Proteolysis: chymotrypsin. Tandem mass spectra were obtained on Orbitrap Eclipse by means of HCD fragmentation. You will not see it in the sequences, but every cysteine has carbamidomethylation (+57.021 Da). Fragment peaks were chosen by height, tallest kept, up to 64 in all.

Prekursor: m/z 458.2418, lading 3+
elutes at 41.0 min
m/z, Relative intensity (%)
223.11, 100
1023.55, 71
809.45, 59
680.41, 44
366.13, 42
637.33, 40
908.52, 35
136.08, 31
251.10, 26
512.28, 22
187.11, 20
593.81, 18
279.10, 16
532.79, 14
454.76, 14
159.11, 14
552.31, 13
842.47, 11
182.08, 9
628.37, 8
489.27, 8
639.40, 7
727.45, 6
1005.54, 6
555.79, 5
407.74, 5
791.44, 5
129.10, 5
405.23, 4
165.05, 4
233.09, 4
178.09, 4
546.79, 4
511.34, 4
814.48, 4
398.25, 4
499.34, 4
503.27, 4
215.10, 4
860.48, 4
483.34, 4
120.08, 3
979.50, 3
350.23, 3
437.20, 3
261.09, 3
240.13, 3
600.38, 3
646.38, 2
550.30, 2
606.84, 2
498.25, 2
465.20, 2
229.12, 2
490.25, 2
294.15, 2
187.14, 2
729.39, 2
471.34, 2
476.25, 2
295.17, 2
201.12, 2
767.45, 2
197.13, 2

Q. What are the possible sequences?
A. VSYDVQ(+0.98)KRTIY [99%]

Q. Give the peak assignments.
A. 136.08 is Imm-Y | 159.11 is a2 | 182.08 is y1 | 187.11 is b2 | 201.12 is internal VQ(+0.98)-CO | 215.10 is internal DV | 223.11 is internal SY-CO | 229.12 is internal VQ(+0.98) | 233.09 is internal SY-H2O | 251.10 is internal SY | 279.10 is internal YD | 295.17 is y2 | 366.13 is internal SYD | 405.23 is y6²⁺ | 437.20 is a4 | 454.76 is y7²⁺ | 465.20 is b4 | 499.34 is internal KRTI | 503.27 is y8-H2O²⁺ | 512.28 is y8²⁺ | 552.31 is y4 | 593.81 is y9²⁺ | 637.33 is y10²⁺ | 680.41 is y5 | 791.44 is y6-H2O | 809.45 is y6 | 908.52 is y7 | 1005.54 is y8-H2O | 1023.55 is y8